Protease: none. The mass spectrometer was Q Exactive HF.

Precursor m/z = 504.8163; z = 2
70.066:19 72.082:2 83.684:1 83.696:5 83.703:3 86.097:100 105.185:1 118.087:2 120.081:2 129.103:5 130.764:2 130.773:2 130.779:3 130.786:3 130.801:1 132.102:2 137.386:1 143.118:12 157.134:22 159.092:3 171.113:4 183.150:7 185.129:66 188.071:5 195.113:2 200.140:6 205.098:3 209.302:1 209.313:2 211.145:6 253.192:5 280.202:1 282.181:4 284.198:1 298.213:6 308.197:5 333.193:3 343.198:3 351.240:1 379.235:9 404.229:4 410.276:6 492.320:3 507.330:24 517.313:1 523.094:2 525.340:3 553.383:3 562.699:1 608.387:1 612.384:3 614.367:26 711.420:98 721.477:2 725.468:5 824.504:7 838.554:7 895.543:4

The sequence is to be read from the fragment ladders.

Precursor neutral mass is 1007.618 Da (m/z 504.8163, charge state 2+).

y ladder (C-terminus first), start = water + proton (19.018):
y1 205.098: +186.080 = W
y2 333.193: +128.095 = K
y3 404.229: +71.036 = A
y4 517.313: +113.084 = L/I
y5 614.367: +97.054 = P
y6 711.420: +97.053 = P
y7 824.504: +113.084 = L/I
y8 895.543: +71.039 = A
MH+ - last y ion: 113.08 = L/I

b ions read from the N-terminal end; the starting point is a proton (1.007):
b2 185.129: +184.122 = possibly A + L/I (order not shown)
b3 298.213: +113.084 = L/I
b5 492.320: +194.107 = possibly P + P

So the match is IALPPIAKW, and its mass works out to 1007.617 Da. The masses do not tell L from I, so that choice is not read from the ladders.

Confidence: 99%
Annotated peaks:
| m/z | ion |
|---|---|
| 70.066 | Imm-P |
| 86.097 | Imm-L/I |
| 157.134 | a2 |
| 159.092 | Imm-W |
| 183.150 | internal LP-28 |
| 185.129 | b2 |
| 195.113 | internal PP |
| 200.140 | internal AK |
| 205.098 | y1 |
| 211.145 | internal LP |
| 280.202 | b3-18 |
| 282.181 | internal ALP |
| 298.213 | b3 |
| 308.197 | internal LPP |
| 333.193 | y2 |
| 379.235 | internal ALPP |
| 404.229 | y3 |
| 410.276 | internal PIAK |
| 492.320 | b5 |
| 507.330 | internal PPIAK |
| 517.313 | y4 |
| 614.367 | y5 |
| 711.420 | y6 |
| 824.504 | y7 |
| 895.543 | y8 |